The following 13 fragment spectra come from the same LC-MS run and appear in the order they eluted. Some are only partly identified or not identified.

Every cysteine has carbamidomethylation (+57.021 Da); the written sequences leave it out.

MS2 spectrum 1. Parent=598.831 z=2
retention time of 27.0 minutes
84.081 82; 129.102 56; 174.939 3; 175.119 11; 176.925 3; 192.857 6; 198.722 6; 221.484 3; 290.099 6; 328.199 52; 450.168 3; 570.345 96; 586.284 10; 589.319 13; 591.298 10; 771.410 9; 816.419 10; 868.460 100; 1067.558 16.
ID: KGAAPAGQPAATR via the M+1 peak - 0.90
What each peak is: imm K-NH3 84.081 | y1 175.119 | b4 328.199 | p-H2O++ 589.319 | y8 771.410 | y9 868.460 | y12 1067.558

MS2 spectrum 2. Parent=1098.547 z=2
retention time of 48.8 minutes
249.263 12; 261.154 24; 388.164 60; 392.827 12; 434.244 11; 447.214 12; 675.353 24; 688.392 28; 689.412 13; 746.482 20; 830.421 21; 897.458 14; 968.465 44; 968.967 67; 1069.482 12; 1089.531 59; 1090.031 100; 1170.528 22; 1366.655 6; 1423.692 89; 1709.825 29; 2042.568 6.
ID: VCQVTGKGPVTGNNISHAN[+0.9840]NK - 0.85
What each peak is: y2 261.154 | b3 388.164 | y4 447.214 | b8 830.421 | b19++ 968.465 | b19++ isotope 968.967 | y10 1069.482 | p-H2O++ 1089.531 | p-NH3++ 1090.031 | y11 1170.528 | y13 1366.655 | y14 1423.692 | y17 1709.825

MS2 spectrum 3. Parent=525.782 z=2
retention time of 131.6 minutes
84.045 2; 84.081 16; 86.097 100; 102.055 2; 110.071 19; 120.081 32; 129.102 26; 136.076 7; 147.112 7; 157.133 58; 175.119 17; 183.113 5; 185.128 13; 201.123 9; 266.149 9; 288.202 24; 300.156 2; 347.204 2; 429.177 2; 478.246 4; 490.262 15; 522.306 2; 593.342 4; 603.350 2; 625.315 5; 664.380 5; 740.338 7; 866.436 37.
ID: ALN[+0.9840]SAASFLR - 0.99
What each peak is: imm L/I 86.097 | imm F 120.081 | a2 157.133 | y1 175.119 | b2 185.128 | y2 288.202 | b3 300.156 | y9++ 490.262 | y4 522.306 | y5 593.342 | y6 664.380 | y8 866.436

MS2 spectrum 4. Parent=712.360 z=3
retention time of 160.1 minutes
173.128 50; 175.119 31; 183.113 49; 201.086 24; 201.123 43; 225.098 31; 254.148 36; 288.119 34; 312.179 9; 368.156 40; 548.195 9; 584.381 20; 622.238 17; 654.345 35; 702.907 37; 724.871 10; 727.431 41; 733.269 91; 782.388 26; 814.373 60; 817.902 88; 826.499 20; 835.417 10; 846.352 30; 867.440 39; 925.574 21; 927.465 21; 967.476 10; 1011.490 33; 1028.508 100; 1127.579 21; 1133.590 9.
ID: LSAEVADSDLDNM[+15.9949]LEVLRK via the M+1 peak - 0.90
What each peak is: a2 173.128 | b2-H2O 183.113 | b2 201.123 | b3-H2O 254.148 | SAE internal 288.119 | y12++ 724.871 | y13++ 782.388 | y14++ 817.902 | y15++ 867.440 | y17++ 967.476 | y9 1133.590

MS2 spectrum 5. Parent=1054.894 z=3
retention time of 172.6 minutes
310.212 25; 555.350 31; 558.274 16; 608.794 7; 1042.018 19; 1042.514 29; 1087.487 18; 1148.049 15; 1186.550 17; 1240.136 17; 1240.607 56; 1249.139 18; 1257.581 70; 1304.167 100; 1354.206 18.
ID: YFRSEFEAGVAPESAATLRPDLAKPIVVGA via the M+1 peak - 0.60
What each peak is: PIV internal 310.212 | y6 555.350 | b19++ 1042.018 | b19++ isotope 1042.514 | b9 1087.487 | b21++ 1148.049 | b10 1186.550 | b23++ 1240.136 | b11 1257.581 | b24++ 1304.167

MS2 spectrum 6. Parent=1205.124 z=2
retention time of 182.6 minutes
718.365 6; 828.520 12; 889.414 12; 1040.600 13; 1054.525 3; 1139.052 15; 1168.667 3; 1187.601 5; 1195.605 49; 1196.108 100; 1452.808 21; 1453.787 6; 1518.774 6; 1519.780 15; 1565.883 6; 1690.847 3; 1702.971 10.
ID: QGEEYVHINAVQPDGLLLGVTR via the M+1 peak - 0.65; or Q[+0.9840]GEEYVHINAVQPDGLLLGVTR - 0.20
Either deamidation, or the instrument picked a heavier isotope.
What each peak is, taking the likeliest candidate: y8 828.520 | y10 1040.600 | y11 1168.667 | p-H2O++ 1195.605 | p-NH3++ 1196.108 | y14 1452.808 | y15 1565.883 | y16 1702.971

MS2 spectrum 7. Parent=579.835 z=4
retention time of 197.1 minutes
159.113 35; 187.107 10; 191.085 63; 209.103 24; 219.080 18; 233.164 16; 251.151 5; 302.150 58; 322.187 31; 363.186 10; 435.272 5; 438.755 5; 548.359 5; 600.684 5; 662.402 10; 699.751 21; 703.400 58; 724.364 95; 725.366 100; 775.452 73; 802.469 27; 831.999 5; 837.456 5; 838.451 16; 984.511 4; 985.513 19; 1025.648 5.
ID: SMILAHLPEINAPKELAQVIK via the M+1 peak - 0.85
What each peak is: a2 191.085 | b2 219.080 | LAH internal 322.187 | ILAH internal 435.272 | y16+++ 600.684 | y12++ 662.402 | y19+++ 699.751 | y14++ 775.452 | y15++ 831.999 | y9 1025.648

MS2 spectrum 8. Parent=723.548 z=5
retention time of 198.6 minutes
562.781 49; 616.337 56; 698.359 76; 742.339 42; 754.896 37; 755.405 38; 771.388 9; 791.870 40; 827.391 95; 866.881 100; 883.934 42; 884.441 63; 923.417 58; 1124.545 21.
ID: AQDRDGKPFELECEGLLAVCVQHEFDHLNGK via the M+2 peak - 0.60
What each peak is: y12++ 742.339 | y13++ 791.870 | y14++ 827.391 | b15++ 866.881 | y15++ 883.934 | y15++ isotope 884.441 | b16++ 923.417

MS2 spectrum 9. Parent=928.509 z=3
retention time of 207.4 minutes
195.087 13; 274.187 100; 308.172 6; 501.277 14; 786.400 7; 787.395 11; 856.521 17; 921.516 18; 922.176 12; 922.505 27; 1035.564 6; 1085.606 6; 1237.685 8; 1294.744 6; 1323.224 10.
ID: HGIGTFVLDAPATGGFRIDPATVVTLR via the M+2 peak - 0.60
What each peak is: b2 195.087 | b3 308.172 | y8 856.521 | y18++ 921.516 | p-NH3+++ 922.176 | p-NH3+++ isotope 922.505 | y20++ 1035.564 | y24++ 1237.685

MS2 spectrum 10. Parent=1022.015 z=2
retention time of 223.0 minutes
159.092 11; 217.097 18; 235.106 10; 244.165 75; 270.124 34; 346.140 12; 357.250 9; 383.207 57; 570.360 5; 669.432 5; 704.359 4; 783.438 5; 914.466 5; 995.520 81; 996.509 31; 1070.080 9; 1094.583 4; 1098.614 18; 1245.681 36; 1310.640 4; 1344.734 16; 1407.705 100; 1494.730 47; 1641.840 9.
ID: WTLFSPSEVPDLHDLTGK via the M+1 peak - 0.90
What each peak is: imm W 159.092 | FS-H2O internal 217.097 | FS internal 235.106 | b2-H2O 270.124 | b3-H2O 383.207 | y13++ 704.359 | y7 783.438 | y9 995.520 | y10 1094.583 | y12 1310.640 | y13 1407.705 | y14 1494.730 | y15 1641.840

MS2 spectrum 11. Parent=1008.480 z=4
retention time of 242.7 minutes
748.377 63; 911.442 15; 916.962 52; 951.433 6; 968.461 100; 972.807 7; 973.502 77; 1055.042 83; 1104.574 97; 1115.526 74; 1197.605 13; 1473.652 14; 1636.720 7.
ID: HAGVVDAEATIANDNRVVLYVWYDNEFGYSCQVVR via the M+1 peak - 0.85
What each peak is: y6 748.377 | y7 911.442 | b18++ 916.962 | y8-NH3 951.433 | y8 968.461 | b19++ 973.502 | b20++ 1055.042 | b21++ 1104.574 | y9 1115.526 | b22++ 1197.605 | y12 1473.652 | y13 1636.720

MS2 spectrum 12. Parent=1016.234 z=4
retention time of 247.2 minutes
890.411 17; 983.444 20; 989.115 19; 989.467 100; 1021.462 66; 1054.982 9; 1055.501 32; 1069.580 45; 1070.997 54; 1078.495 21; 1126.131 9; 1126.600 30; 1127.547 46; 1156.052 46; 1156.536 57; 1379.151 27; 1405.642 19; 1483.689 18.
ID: YYANVNWALPISDNQGLVFDFNIYDTKSEGSAEYR via the M+2 peak - 0.40; or YYANVN[+0.9840]WALPISDNQGLVFDFNIYDTKSEGSAEYR via the M+1 peak - 0.05; or YYAN[+0.9840]VNWALPISDNQGLVFDFNIYDTKSEGSAEYR via the M+1 peak - 0.05; or YYANVNWALPISDN[+0.9840]QGLVFDFNIYDTKSEGSAEYR via the M+1 peak - 0.05
Either deamidation, or the instrument picked a heavier isotope.
What each peak is, taking the likeliest candidate: y15++ 890.411 | y26+++ 989.115 | y17++ 1021.462 | y18++ 1070.997 | b9-NH3 1078.495 | y10 1127.547 | y20++ 1156.052 | y12 1405.642

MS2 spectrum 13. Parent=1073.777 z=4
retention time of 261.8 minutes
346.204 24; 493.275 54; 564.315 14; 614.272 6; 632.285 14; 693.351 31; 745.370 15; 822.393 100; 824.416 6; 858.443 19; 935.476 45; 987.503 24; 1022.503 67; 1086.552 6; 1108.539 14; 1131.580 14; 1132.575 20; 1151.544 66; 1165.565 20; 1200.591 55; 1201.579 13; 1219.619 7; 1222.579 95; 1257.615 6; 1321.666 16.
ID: TDGTSAVLLEVN[+0.9840]SQTDFLALQDDFKNFVAESLEEAFAQK - 0.30; or TDGTSAVLLEVNSQTDFLALQDDFKNFVAESLEEAFAQK via the M+1 peak - 0.20; or TDGTSAVLLEVNSQTDFLALQDDFKN[+0.9840]FVAESLEEAFAQK - 0.15; or TDGTSAVLLEVNSQTDFLALQ[+0.9840]DDFKNFVAESLEEAFAQK - 0.10
What each peak is, taking the likeliest candidate: y3 346.204 | y4 493.275 | y5 564.315 | b7-H2O 614.272 | b7 632.285 | y6 693.351 | b8 745.370 | y7 822.393 | b9 858.443 | y8 935.476 | b10 987.503 | y9 1022.503 | b11 1086.552 | y19++ 1108.539 | y10 1151.544 | y21++ 1200.591 | b12 1201.579 | y11 1222.579 | y12 1321.666

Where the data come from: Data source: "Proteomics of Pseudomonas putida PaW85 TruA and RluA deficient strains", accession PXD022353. This one is from Pseudomonas putida KT2440. Sample conditions: strain: PaW85 (KT2440 isogenic); material: whole cells; genotype: wild type; medium: M9 glucose + casamino acids; time: mid-log phase. Proteolysis: trypsin. Instrument used: LTQ Orbitrap XL.